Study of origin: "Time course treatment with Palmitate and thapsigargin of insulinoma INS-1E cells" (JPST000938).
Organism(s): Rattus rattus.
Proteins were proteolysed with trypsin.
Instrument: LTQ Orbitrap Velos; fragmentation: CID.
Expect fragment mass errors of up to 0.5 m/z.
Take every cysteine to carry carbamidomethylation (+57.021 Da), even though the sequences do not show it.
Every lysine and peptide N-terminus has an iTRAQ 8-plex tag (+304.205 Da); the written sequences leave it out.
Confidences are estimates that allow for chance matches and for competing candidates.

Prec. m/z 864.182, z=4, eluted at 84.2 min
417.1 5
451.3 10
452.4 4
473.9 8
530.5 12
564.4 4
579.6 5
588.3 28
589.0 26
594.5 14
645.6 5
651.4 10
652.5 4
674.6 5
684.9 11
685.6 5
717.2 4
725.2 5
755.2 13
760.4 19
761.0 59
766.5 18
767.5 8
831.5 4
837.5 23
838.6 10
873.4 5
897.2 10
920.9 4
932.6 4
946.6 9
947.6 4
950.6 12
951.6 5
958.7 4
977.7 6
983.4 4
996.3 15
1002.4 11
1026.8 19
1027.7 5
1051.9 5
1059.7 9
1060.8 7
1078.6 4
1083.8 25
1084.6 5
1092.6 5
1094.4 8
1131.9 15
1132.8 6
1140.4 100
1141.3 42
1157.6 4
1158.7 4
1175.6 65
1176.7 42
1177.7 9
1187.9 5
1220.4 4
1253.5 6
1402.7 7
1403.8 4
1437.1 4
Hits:
1. HLDYLIQCTNEM[Oxidation]NVNIPQLADSLFER: 0.99
Formula: C143[13C]7H237N40[15N]O48S2
Monoisotopic mass: 3452.7011 Da
Measured neutral mass: 3452.699 Da
Peak labels: 1140.4 b16++, 1175.6 y10+, 1176.7 y10+ 13C, 588.3 y10++, 1083.8 b15++, 837.5 y7+, 1026.8 b14++, 766.5 y6+, 594.5 b7++, 950.6 y8+, 530.5 b6++, 838.6 y7+ 13C, 451.3 y3+, 651.4 y5+, 1059.7 b6+, 946.6 b5+, 767.5 y6+ 13C, 473.9 b5++, 1060.8 b6+ 13C, 951.6 y8+ 13C, 1187.9 b7+, 674.6 b8++, 564.4 y4+, 1157.6 y10-H2O+, 932.6 y8-H2O+, 1078.6 y9+, 947.6 b5+ 13C, 452.4 y3+ 13C